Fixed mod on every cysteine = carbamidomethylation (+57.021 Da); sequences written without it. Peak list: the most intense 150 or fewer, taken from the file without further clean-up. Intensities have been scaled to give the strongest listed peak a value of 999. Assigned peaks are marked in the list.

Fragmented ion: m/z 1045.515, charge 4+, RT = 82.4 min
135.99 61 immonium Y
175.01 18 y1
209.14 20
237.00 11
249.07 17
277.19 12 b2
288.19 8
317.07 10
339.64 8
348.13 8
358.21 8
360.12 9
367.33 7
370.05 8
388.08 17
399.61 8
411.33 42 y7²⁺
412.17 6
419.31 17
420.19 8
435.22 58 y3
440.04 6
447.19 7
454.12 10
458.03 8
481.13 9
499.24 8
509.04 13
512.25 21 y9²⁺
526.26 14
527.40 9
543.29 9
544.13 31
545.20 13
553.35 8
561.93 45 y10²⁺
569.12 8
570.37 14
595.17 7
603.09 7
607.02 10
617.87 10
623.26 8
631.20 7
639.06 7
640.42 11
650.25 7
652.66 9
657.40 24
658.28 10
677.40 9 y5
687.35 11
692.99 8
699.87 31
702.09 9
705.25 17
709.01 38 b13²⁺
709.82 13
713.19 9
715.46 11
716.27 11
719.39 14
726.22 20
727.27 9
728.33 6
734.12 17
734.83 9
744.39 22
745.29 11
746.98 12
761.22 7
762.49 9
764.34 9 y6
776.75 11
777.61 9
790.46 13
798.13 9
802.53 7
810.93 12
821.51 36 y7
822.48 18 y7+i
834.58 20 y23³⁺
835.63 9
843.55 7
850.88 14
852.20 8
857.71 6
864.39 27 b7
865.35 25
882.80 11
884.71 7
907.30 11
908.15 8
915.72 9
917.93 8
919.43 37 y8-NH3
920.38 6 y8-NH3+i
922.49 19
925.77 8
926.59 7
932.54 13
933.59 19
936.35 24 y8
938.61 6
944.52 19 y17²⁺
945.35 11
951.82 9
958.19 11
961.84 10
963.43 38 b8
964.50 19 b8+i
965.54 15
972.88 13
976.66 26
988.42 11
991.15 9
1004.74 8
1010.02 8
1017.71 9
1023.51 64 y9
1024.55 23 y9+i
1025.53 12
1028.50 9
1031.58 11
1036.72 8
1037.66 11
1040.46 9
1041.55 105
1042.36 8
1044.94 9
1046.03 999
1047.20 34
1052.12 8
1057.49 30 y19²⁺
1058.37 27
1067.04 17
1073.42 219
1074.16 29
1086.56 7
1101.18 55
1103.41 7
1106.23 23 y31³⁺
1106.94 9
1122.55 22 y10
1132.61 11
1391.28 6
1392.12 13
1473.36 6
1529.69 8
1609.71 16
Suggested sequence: LYTEGYHVPAGEVYVATESPKGEFGVYLVSDGSNKPYR
Confidence: very strong
Mods: none; Monoisotopic mass: 4178.0273 Da; Backbone bonds with an ion: 15 of 37; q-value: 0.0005; Precursor neutral mass: 4178.031 Da; Residues the ladder does not order: L1-Y2, T3-H7, P9-V13, Y14-V15, A16-S19, P20-K21, G22-L28, N34-K35, P36-Y37

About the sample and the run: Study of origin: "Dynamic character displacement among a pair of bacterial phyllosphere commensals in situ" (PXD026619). The study's record names Rhizobium sp. Leaf68 and Sphingomonas sp. Leaf257. Proteolysis was carried out with trypsin. Instrument and fragmentation method: Orbitrap Fusion, HCD. Fragment m/z values are accurate only to about 0.5.